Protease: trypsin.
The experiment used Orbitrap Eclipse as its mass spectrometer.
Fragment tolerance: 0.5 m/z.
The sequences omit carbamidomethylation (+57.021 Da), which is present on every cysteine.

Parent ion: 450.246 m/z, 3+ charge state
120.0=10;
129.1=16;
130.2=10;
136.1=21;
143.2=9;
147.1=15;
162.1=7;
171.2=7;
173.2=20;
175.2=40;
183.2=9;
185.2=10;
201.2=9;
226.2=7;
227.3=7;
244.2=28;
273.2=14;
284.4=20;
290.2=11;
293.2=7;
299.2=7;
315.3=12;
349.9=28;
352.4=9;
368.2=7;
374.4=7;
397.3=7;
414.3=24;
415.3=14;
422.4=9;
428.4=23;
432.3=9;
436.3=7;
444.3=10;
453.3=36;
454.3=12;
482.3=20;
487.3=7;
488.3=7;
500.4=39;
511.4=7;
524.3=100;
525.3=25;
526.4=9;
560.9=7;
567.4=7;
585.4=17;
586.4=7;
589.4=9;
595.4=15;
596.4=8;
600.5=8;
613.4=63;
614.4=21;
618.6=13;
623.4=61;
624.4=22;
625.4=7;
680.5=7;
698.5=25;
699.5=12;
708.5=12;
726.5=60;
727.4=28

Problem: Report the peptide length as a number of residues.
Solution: 11 residues.

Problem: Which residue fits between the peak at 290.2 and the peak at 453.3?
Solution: The match is tyrosine (Y): gap 163.1, residue mass 163.1.

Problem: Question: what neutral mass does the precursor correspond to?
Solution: Applying (m/z − 1.00728) × 3 yields 1347.716 Da.

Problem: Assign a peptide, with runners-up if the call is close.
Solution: {"EVRDILVAYDR": 0.99}

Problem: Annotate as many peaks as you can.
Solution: immonium Y (136.1); y1 (175.2); a2 (201.2); y3++ (227.3); y2-NH3 (273.2); y2 (290.2); y3-NH3 (436.3); y3 (453.3); y3 iso1 (454.3); b4-H2O (482.3); b4 (500.4); y4 (524.3); y4 iso1 (525.3); y9++ (560.9); b5-H2O (595.4); b5-H2O iso1 (596.4); b5 (613.4); b5 iso1 (614.4); y5 (623.4); y5 iso1 (624.4); b6 (726.5); b6 iso1 (727.4)

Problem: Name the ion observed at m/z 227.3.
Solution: What appears at m/z 227.3 is y3++, namely the last 3 residues (YDR), charge 2+.

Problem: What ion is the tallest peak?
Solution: The ion y4 gives the peak at m/z 524.3; it corresponds to the last 4 residues (AYDR), charge 1+.

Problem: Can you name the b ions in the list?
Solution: b4, b5 and b6.